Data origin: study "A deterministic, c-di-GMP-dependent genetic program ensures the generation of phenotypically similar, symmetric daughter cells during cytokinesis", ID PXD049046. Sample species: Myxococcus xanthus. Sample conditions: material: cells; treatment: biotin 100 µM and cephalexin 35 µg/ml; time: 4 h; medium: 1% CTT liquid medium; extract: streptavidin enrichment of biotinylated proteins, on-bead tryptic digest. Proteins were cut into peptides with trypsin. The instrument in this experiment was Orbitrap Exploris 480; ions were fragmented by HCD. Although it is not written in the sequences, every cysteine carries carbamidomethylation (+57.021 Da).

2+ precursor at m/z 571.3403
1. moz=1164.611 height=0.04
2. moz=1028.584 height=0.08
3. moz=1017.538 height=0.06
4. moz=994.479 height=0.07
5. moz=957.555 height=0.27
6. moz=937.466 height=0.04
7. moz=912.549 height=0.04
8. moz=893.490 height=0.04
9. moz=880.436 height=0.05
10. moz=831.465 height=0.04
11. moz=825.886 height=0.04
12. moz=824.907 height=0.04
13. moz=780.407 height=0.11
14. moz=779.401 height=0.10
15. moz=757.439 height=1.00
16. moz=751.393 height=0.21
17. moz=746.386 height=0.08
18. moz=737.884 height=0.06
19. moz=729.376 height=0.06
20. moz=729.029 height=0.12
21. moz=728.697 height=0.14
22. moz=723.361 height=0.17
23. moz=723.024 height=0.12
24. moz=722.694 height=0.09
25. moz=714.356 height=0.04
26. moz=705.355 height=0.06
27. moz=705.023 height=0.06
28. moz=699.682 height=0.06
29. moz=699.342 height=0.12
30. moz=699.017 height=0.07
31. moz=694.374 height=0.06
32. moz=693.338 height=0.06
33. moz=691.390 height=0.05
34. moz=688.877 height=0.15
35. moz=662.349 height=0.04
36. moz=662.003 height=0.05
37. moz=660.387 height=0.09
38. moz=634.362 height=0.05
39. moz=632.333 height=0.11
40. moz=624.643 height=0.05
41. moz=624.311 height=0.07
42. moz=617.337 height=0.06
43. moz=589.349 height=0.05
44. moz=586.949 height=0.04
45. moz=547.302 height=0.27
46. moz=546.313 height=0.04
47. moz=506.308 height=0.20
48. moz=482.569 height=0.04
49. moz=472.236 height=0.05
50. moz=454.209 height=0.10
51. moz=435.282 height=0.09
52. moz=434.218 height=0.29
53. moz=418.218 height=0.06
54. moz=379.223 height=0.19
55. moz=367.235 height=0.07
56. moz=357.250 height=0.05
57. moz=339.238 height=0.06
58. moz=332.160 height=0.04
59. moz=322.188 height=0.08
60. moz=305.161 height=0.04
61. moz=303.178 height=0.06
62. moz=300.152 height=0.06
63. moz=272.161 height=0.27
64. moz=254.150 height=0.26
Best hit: LASLPAMLGIR
Conf.: 99%
Modified residues: none
Chemical formula: C51H92N14O13S
Residues whose order the peaks leave open: M7-R11
What each peak is: y5 at 589.349 | y6 at 660.387 | y7 at 757.439 | y7^2+ at 379.223 | y9 at 957.555 | y10 at 1028.584 | b3 at 272.161 | b3-H2O at 254.150 | b4-H2O at 367.235